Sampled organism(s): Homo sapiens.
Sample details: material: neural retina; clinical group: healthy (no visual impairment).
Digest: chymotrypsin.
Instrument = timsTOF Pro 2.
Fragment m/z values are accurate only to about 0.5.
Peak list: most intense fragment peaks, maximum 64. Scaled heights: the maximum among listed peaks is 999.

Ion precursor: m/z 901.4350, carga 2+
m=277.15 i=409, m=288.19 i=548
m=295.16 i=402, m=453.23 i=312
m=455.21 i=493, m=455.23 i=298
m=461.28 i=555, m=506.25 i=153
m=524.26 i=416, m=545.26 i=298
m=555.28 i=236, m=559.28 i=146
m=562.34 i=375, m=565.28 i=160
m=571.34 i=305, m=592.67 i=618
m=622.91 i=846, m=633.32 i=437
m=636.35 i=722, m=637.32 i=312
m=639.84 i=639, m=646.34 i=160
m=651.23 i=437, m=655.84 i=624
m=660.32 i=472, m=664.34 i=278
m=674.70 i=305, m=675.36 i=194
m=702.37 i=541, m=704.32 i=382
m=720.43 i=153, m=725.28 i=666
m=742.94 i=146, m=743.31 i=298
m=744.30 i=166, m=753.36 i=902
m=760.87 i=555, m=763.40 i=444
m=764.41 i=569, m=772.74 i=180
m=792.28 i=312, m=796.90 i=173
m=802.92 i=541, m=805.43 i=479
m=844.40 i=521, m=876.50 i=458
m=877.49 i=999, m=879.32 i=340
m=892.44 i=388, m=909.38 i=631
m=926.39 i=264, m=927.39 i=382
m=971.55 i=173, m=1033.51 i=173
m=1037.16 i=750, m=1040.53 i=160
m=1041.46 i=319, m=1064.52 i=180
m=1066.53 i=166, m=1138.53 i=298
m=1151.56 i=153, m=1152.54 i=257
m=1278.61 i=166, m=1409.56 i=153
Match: GYTDKVVIGMDVAASEF
Confidence in the match: 99%
Modifications: none
Monoisotopic mass: 1800.8604 Da
Intensity explained: 19%
Backbone bonds with an ion: 8 of 16
Specificity: one end was not made by the enzyme
Explained peaks: 295.16: y2, 453.23: y4, 506.25: y5-H2O, 524.26: y5, 565.28: b5, 646.34: b6-H2O, 664.34: b6, 675.36: b13++, 720.43: y7-H2O, 763.40: b7, 876.50: b8, 892.44: precursor-H2O++, 926.39: y9, 1064.52: b10, 1138.53: y11, 1151.56: a11, 1278.61: b12